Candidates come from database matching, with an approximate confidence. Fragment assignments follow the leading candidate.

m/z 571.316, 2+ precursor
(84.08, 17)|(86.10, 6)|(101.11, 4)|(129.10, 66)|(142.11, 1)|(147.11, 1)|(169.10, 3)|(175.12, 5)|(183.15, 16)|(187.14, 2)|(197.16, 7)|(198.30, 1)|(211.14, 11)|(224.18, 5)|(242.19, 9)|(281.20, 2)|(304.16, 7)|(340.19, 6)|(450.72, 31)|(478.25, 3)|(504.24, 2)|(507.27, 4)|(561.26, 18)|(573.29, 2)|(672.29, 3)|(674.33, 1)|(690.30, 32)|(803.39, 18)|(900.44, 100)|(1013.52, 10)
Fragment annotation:
mz,ion
175.12,y1 +R
304.16,y2 +E
504.24,y4 +AE
561.26,y5 +G
690.30,y6 +E
803.39,y7 +L
900.44,y8 +P
450.72,y8^2
1013.52,y9 +L
507.27,y9^2
242.19,b2 +KL
672.29,y6-H2O
224.18,b2-H2O
101.11,a1
183.15,internal-LP-CO
211.14,internal-LP
340.19,internal-PLE
84.08,immonium K-NH3
86.10,immonium L/I
Possible identities:
1. KLPLEGAEER [99%]
Mods: none
Chemical formula: C49H84N14O17
Species: Sordaria macrospora
Neutral mass: 1140.617 Da
Order not fixed by the main ion series: A7-E8

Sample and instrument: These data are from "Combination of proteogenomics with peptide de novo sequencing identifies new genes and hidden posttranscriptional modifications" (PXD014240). The sample under study is from Sordaria macrospora. Sample details: strain: R19027 (wild type); genotype: wild type; genome: PRJNA391581; material: mycelium; time: 7 days; medium: BMM liquid medium; method: trypsin digestion, pH 8. Proteolysis was carried out with trypsin.